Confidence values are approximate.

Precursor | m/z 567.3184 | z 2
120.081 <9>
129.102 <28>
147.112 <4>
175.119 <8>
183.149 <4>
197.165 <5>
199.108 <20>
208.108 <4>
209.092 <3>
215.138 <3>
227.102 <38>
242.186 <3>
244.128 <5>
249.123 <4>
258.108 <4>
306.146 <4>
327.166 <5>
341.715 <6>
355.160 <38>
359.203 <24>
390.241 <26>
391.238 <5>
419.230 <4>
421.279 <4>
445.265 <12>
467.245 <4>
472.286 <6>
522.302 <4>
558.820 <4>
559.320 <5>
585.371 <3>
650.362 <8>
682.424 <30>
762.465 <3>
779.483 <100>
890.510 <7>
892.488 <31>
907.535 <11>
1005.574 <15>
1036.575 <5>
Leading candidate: PEQPPLIPSR, 0.99
Chemical formula: C51H84N14O15; Precursor error: -1.6 ppm; Explained intensity: 69%; Bond coverage: 8 of 9; Measured neutral mass: 1132.622 Da; Order not shown by the fragments: P8-S9
Annotation: y7 at 779.483, b2 at 227.102, b3 at 355.160, y6 at 682.424, y7^2+ at 390.241, y3 at 359.203, a2 at 199.108, y8-H2O^2+ at 445.265, y8 at 907.535, y1 at 175.119, y8-NH3 at 890.510, y4 at 472.286, y6^2+ at 341.715, y9 at 1036.575, a3 at 327.166, int(PPLI) at 421.279, int(EQ) at 258.108, y5 at 585.371, b2-H2O at 209.092
Another precursor seems to contribute: KLIEQYALR, 2+, precursor 567.34. Ions: b2 at 242.186, y4 at 522.302, y5 at 650.362, y7 at 892.488, y8 at 1005.574

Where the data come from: The sample was prepared from Homo sapiens. Precursors were fragmented using HCD.